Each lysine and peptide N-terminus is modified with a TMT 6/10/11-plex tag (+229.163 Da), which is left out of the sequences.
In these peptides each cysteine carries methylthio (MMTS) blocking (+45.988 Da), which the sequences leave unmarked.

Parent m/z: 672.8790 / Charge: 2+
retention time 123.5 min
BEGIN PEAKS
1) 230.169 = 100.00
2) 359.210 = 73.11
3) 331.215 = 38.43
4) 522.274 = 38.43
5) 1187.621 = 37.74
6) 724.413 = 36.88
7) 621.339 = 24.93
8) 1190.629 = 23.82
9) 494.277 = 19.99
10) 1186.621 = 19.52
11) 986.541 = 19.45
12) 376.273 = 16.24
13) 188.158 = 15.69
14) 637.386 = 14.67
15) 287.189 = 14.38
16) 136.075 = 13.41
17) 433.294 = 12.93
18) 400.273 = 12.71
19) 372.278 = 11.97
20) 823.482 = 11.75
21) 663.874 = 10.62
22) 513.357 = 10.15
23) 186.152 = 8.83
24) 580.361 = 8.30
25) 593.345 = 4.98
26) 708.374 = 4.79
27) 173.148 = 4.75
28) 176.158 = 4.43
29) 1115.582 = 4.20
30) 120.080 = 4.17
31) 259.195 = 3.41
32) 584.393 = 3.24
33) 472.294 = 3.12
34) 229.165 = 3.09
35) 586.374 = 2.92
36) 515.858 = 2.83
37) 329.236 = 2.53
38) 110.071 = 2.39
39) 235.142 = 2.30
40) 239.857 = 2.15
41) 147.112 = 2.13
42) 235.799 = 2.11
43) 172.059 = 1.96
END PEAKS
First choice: EYVSGFGK
ID confidence: 99%
Monoisotopic mass: 1343.7491 Da
Backbone bonds with an ion: 7 of 7
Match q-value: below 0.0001
Taxon: Rattus norvegicus
Measured neutral mass: 1343.743 Da
Residues the ladder does not order: none
Peaks accounted for:
imm(F)	120.080
imm(Y)	136.075
cleaved tag	230.169
a1	331.215
b1	359.210
y1	376.273
y2	433.294
a2	494.277
b2	522.274
y3	580.361
a3	593.345
b3	621.339
y4	637.386
parent-H2O++	663.874
b4	708.374
y5	724.413
y6	823.482
y7	986.541

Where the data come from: The study's record names Mus musculus and Rattus norvegicus. The proteins had been digested by trypsin. The mass spectrometer used for acquisition was Q Exactive HF.